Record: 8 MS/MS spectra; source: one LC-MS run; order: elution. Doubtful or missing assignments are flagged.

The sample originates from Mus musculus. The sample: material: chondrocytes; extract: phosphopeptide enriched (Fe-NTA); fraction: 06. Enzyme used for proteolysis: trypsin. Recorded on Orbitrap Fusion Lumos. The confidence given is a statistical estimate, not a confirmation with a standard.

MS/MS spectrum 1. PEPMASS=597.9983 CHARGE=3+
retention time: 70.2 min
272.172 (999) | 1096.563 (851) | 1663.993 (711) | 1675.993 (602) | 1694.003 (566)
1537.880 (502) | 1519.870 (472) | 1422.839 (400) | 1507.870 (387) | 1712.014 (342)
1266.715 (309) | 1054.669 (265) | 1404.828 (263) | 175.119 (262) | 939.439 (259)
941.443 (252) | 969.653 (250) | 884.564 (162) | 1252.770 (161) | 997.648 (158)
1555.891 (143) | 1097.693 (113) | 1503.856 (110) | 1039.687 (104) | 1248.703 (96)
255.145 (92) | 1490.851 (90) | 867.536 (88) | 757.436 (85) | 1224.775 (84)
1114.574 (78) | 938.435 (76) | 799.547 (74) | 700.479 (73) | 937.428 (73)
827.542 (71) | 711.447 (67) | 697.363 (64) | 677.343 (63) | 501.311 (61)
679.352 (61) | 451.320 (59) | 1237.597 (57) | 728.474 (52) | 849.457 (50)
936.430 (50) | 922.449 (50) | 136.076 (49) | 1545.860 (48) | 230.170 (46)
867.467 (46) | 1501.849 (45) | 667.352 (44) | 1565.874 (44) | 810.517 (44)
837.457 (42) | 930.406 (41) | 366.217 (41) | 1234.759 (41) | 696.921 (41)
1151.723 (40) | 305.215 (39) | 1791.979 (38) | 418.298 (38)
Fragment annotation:
m/z 175.12: y_1
m/z 272.17: y_2
m/z 728.47: b_4
m/z 827.54: b_5
m/z 884.56: b_6
m/z 997.65: b_7
m/z 1054.67: b_8
m/z 1151.72: b_9
m/z 1252.77: b_10
m/z 255.15: y_2-NH3
m/z 697.36: y_7-H3PO4
m/z 867.47: y_9-H3PO4
m/z 501.31: b_2-NH3
m/z 711.45: b_4-NH3
m/z 810.52: b_5-NH3
m/z 867.54: b_6-NH3
m/z 1234.76: b_10-H2O
m/z 1422.84: b_12-H3PO4
m/z 700.48: a_4
m/z 799.55: a_5
m/z 969.65: a_7
m/z 1224.78: a_10
m/z 1791.98: parent
m/z 305.22: cleaved tag
Sequence: (+304.21)-RGPLVGIGPTST(+79.97)PR
Confidence: probable
Also possible: (+304.21)-RGPLVGIGPTS(+79.97)TPR, outside chance
The peaks do not settle the modification site.
Mods: a TMTpro tag on the N-terminus and phosphorylation on T12 | Monoisotopic mass: 1790.9729 Da | Explained intensity: 33% | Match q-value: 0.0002 | Protein match: Nuclear pore complex protein Nup133 (Nup133, Q8R0G9) | Protein's organism: Mus musculus

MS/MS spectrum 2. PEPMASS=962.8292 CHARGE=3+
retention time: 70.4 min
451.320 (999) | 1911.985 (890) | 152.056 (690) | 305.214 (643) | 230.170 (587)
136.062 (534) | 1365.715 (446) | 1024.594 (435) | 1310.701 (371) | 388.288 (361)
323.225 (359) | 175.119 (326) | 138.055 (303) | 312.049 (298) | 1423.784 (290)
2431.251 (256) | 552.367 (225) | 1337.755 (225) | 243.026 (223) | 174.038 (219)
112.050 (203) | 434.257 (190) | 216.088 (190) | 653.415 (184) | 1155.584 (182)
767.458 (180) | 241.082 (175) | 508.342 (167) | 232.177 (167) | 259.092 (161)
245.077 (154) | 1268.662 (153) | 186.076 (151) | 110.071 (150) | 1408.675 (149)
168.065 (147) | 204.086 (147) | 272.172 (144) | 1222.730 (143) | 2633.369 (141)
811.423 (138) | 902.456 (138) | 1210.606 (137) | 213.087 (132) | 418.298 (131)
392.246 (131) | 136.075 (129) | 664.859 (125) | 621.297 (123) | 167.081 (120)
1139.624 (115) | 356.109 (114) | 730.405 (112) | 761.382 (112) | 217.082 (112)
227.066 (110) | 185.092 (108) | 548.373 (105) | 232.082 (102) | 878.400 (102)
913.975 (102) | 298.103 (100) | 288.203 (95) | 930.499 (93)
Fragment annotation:
m/z 451.32: y_1
m/z 552.37: y_2
m/z 653.42: y_3
m/z 767.46: y_4
m/z 1024.59: y_7
m/z 1139.62: y_8
m/z 1268.66: y_9
m/z 1365.72: y_10
m/z 392.25: b_1
m/z 1408.68: b_6
m/z 761.38: b_7²⁺
m/z 621.30: b_3-H3PO4
m/z 878.40: b_5-H3PO4
m/z 1310.70: b_6-H3PO4
m/z 1423.78: b_7-H3PO4
m/z 305.21: cleaved tag
Sequence: (+304.21)-SC(+57.02)S(+79.97)QEK(+304.21)IPEDGSLNTTK(+304.21)
Confidence: secure
Mods: a TMTpro tag on the N-terminus, carbamidomethylation on C2, phosphorylation on S3, a TMTpro tag on K6 and a TMTpro tag on K17 | Monoisotopic mass: 2885.4663 Da | Explained intensity: 32% | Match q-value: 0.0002 | Protein match: TGF-beta receptor type-2 (Tgfbr2, Q62312) | Protein's organism: Mus musculus

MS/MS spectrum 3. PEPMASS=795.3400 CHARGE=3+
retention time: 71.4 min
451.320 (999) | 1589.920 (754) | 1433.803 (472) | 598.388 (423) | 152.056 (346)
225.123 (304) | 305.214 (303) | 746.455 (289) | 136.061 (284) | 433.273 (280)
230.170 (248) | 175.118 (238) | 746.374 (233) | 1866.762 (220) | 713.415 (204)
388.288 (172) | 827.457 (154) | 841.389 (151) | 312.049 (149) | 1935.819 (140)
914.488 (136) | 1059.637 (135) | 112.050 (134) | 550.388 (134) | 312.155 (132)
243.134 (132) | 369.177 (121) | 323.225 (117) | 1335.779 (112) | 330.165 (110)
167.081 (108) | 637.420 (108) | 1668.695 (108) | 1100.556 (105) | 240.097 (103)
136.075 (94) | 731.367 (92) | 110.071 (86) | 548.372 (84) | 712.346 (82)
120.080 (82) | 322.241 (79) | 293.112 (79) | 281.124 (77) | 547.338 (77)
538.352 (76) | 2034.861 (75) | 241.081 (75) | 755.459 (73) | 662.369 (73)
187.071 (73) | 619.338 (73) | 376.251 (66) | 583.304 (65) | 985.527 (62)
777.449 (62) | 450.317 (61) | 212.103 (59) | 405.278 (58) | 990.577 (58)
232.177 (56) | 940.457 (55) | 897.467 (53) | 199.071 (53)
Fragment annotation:
m/z 451.32: y_1
m/z 598.39: y_2
m/z 713.42: y_3
m/z 827.46: y_4
m/z 914.49: y_5
m/z 985.53: y_6
m/z 1100.56: y_7
m/z 243.13: b_2
m/z 330.17: b_3
m/z 897.47: y_5-NH3
m/z 225.12: b_2-H2O
m/z 312.16: b_3-H2O
m/z 369.18: b_4-H2O
m/z 120.08: immonium F
m/z 305.21: cleaved tag
Sequence: (+42.01)-SISGSGC(+57.02)GS(+79.97)PNSADASNDFK(+304.21)
Confidence: favoured
Also possible: (+42.01)-SISGSGC(+57.02)GSPNS(+79.97)ADASNDFK(+304.21), outside chance
The peaks do not settle the modification site.
Protein match: DNA endonuclease RBBP8 (Rbbp8, Q80YR6) | Protein's organism: Mus musculus

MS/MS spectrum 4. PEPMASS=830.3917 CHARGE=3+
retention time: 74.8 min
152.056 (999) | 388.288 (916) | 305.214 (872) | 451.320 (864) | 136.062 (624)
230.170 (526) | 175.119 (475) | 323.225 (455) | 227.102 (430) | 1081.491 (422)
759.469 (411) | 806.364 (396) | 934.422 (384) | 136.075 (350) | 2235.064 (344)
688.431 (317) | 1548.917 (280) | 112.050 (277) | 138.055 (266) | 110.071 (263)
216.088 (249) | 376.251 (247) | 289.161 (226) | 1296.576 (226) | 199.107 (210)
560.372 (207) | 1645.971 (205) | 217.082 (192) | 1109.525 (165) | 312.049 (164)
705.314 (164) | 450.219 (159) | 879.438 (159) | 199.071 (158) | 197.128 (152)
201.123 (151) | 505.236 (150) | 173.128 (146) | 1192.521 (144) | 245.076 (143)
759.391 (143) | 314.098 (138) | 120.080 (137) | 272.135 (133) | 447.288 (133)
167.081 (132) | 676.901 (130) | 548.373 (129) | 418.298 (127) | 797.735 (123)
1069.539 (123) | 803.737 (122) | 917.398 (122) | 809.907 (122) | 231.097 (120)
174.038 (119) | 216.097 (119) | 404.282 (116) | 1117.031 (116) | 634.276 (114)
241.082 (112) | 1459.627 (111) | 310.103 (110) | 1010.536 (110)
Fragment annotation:
m/z 175.12: y_1
m/z 289.16: y_2
m/z 505.24: y_4
m/z 634.28: y_5
m/z 705.31: y_6
m/z 806.36: y_7
m/z 934.42: y_8
m/z 1081.49: y_9
m/z 1296.58: y_11
m/z 272.14: y_2-NH3
m/z 917.40: y_8-NH3
m/z 1192.52: y_10-NH3
m/z 450.22: b_5-H2O²⁺
m/z 797.74: parent-H3PO4³⁺
m/z 120.08: immonium F
m/z 136.08: immonium Y
m/z 305.21: cleaved tag
Sequence: (+304.21)-RSTS(+79.97)TLYSQFQTAESENR
Confidence: outside chance
Also possible: (+304.21)-RSTST(+79.97)LYSQFQTAESENR, outside chance; (+304.21)-RSTSTLY(+79.97)SQFQTAESENR, outside chance; (+304.21)-RS(+79.97)TSTLYSQFQTAESENR, outside chance
The peaks do not settle the modification site.
Protein match: Myotubularin-related protein 5 (Sbf1, Q6ZPE2) | Protein's organism: Mus musculus

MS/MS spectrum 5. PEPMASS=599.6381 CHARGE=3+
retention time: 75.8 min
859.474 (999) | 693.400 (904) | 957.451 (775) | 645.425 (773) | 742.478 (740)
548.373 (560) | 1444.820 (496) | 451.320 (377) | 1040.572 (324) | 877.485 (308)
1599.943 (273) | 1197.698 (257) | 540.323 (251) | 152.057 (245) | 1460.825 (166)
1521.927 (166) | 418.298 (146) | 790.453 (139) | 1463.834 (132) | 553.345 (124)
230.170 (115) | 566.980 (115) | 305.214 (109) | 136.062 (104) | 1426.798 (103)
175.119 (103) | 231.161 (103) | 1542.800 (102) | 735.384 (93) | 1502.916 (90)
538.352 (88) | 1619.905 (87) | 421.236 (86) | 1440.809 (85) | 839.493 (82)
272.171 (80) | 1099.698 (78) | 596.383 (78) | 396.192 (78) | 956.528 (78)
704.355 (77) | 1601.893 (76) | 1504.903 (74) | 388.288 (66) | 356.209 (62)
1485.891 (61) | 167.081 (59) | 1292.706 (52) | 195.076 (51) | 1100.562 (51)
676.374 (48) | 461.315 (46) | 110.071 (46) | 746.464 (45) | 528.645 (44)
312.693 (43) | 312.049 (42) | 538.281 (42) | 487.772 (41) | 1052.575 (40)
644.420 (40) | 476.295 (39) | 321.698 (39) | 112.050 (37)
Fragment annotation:
m/z 451.32: y_1
m/z 548.37: y_2
m/z 645.43: y_3
m/z 742.48: y_4
m/z 461.32: b_1
m/z 231.16: b_1²⁺
m/z 312.69: b_2²⁺
m/z 396.19: b_3²⁺
m/z 538.28: y_7-H3PO4²⁺
m/z 693.40: b_3-H3PO4
m/z 790.45: b_4-H3PO4
m/z 957.45: b_5-H3PO4
m/z 596.38: a_2
m/z 566.98: parent-H3PO4³⁺
m/z 305.21: cleaved tag
Sequence: (+304.21)-RYS(+79.97)PS(+79.97)PPPK(+304.21)
Confidence: secure
Mods: a TMTpro tag on the N-terminus, phosphorylation on S3, phosphorylation on S5 and a TMTpro tag on K9 | Monoisotopic mass: 1795.8920 Da | Explained intensity: 43% | Protein match: Serine/arginine repetitive matrix protein 1 (Srrm1, Q52KI8) | Protein's organism: Mus musculus

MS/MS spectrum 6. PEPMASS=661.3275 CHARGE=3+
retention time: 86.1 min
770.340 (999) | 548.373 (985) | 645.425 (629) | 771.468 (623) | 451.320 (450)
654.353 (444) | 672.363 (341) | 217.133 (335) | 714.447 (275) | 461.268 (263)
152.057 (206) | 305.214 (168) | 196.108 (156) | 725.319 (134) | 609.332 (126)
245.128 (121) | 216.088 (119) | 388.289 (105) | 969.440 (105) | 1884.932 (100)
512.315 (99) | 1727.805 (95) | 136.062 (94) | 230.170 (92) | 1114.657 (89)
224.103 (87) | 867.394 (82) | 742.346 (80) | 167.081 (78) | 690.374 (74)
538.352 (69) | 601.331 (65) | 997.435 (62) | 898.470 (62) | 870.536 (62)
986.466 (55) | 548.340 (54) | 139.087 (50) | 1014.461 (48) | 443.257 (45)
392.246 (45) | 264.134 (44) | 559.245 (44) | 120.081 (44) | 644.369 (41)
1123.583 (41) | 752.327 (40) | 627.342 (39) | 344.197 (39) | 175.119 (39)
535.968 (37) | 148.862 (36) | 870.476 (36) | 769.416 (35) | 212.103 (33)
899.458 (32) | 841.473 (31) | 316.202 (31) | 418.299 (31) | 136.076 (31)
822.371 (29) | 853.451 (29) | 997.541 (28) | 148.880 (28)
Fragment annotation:
m/z 451.32: y_1
m/z 548.37: y_2
m/z 645.43: y_3
m/z 392.25: b_1
m/z 559.25: b_2
m/z 770.34: b_4
m/z 867.39: b_5
m/z 1014.46: b_6
m/z 714.45: y_4-H3PO4
m/z 771.47: y_5-H3PO4
m/z 870.54: y_6-H3PO4
m/z 1114.66: y_8-H3PO4
m/z 461.27: b_2-H3PO4
m/z 672.36: b_4-H3PO4
m/z 752.33: b_4-H2O
m/z 769.42: b_5-H3PO4
m/z 997.44: b_6-NH3
m/z 742.35: a_4
m/z 986.47: a_6
m/z 212.10: internal PN
m/z 217.13: internal PF-CO
m/z 245.13: internal PF
m/z 344.20: internal PFV
m/z 120.08: immonium F
m/z 305.21: cleaved tag
Sequence: (+304.21)-SS(+79.97)PNPFVGS(+79.97)PPK(+304.21)
Confidence: secure
Mods: a TMTpro tag on the N-terminus, phosphorylation on S2, phosphorylation on S9 and a TMTpro tag on K12 | Monoisotopic mass: 1980.9608 Da | Explained intensity: 66% | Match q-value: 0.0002 | Protein match: Disabled homolog 2 (Dab2, P98078) | Protein's organism: Mus musculus

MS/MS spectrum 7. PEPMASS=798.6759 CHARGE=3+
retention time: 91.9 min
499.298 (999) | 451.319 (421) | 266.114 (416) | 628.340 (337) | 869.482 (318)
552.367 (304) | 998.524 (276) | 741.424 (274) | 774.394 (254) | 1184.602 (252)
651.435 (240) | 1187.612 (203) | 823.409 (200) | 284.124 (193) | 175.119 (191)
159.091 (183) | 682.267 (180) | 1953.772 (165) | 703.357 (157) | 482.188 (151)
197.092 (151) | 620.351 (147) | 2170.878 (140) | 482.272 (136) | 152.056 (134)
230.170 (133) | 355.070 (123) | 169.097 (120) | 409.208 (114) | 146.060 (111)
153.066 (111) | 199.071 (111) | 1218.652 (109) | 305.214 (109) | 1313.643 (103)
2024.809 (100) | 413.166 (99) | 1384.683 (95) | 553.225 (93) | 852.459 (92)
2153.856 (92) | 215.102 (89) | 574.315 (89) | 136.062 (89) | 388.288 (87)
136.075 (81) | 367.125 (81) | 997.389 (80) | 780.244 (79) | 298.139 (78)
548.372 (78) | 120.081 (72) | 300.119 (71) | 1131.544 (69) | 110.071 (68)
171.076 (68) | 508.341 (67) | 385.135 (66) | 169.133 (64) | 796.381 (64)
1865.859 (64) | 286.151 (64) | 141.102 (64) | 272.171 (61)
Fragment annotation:
m/z 175.12: y_1
m/z 499.30: y_4
m/z 628.34: y_5
m/z 741.42: y_6
m/z 869.48: y_7
m/z 998.52: y_8
m/z 1184.60: y_9
m/z 1313.64: y_10
m/z 1384.68: y_11
m/z 215.10: b_2
m/z 286.15: y_2-NH3
m/z 482.27: y_4-NH3
m/z 852.46: y_7-NH3
m/z 1865.86: y_16-H2O
m/z 197.09: b_2-H2O
m/z 284.12: b_3-H3PO4
m/z 413.17: b_4-H3PO4
m/z 298.14: internal EPA
m/z 159.09: immonium W
Sequence: (+42.01)-ATS(+79.97)EPAESDAEWEQLEPVQR
Confidence: uncertain
Also possible: (+42.01)-ATSEPAES(+79.97)DAEWEQLEPVQR, uncertain
The peaks do not settle the modification site.
Protein match: Zinc finger protein 37 (Zfp37, Q6P3Z4) | Protein's organism: Mus musculus

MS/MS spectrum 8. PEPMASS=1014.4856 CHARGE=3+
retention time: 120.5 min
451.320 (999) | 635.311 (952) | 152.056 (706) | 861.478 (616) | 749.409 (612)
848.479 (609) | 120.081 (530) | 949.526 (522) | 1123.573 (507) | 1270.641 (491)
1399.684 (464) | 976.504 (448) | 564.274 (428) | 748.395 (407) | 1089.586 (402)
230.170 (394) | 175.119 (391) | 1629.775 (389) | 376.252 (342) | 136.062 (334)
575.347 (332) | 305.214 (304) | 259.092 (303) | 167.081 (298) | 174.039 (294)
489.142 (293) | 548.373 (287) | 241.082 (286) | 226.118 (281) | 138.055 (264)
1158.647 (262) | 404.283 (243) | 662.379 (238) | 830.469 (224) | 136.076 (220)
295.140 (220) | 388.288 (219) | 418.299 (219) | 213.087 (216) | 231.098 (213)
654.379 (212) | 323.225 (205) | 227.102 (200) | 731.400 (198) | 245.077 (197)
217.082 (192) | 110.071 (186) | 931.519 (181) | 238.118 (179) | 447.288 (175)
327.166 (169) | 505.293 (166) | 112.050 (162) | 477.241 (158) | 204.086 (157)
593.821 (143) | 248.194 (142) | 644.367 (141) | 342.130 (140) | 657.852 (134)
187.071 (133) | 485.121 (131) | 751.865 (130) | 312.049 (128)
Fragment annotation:
m/z 175.12: y_1
m/z 477.24: y_4
m/z 564.27: y_5
m/z 635.31: y_6
m/z 748.40: y_7
m/z 861.48: y_8
m/z 976.50: y_9
m/z 1123.57: y_10
m/z 1270.64: y_11
m/z 1399.68: y_12
m/z 1629.78: y_14
m/z 376.25: b_1
m/z 447.29: b_2
m/z 575.35: b_3
m/z 662.38: b_4
m/z 749.41: b_5
m/z 848.48: b_6
m/z 949.53: b_7
m/z 644.37: b_4-H2O
m/z 731.40: b_5-H2O
m/z 830.47: b_6-H2O
m/z 931.52: b_7-H2O
m/z 1089.59: b_9-H3PO4
m/z 213.09: internal TE-H2O
m/z 226.12: internal PQ
m/z 231.10: internal TE
m/z 241.08: internal EE-H2O
m/z 259.09: internal EE
m/z 327.17: internal PQT
m/z 120.08: immonium F
m/z 305.21: cleaved tag
Sequence: (+304.21)-AAQSSVTAS(+79.97)PQTEEFFDLIASSQSR
Confidence: secure
Mods: a TMTpro tag on the N-terminus and phosphorylation on S9 | Monoisotopic mass: 3040.4351 Da | Explained intensity: 58% | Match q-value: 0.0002 | Protein match: G-protein-signaling modulator 1 (Gpsm1, Q6IR34) | Protein's organism: Mus musculus